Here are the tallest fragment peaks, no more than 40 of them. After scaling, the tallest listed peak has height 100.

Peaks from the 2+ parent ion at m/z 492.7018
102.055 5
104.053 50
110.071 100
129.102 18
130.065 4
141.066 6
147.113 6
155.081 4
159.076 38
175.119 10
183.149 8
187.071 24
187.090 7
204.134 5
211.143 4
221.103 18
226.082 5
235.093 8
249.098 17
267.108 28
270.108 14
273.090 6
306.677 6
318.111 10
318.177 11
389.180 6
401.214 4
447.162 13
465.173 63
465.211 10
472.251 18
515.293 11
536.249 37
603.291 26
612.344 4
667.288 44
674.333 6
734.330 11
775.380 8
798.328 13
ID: DAMMAM[Oxidation]NGK [0.99]
PTMs: oxidation on M6 | Formula: C37H65N11O14S3 | Explained intensity: 47% | Cleavages seen: 7 of 8 | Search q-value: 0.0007 | Source protein: Cold-inducible RNA-binding protein (CIRBP, Q14011) | Residues: 62-70 | Species: Homo sapiens | Measured neutral mass: 983.389 Da | Order taken from the database: D1-A2
Peak labels: 147.113 (y1) | 204.134 (y2) | 318.177 (y3) | 465.211 (y4) | 536.249 (y5) | 667.288 (y6) | 798.328 (y7) | 187.071 (b2) | 318.111 (b3) | 129.102 (y1-H2O) | 401.214 (y4-CH4SO) | 472.251 (y5-CH4SO) | 603.291 (y6-CH4SO) | 734.330 (y7-CH4SO) | 159.076 (a2) | 104.053 (Imm-M)

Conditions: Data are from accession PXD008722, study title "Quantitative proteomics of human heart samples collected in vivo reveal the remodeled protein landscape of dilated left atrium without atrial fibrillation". The sample was taken from Homo sapiens. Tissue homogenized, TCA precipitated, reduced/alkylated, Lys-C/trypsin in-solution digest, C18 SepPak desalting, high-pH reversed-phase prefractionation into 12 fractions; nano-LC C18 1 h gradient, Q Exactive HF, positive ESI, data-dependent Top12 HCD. Sample details: material: right atrium biopsy; clinical group: mitral valve regurgitation; fraction: 8. Digestion was done with trypsin. The peptide ions were fragmented by HCD.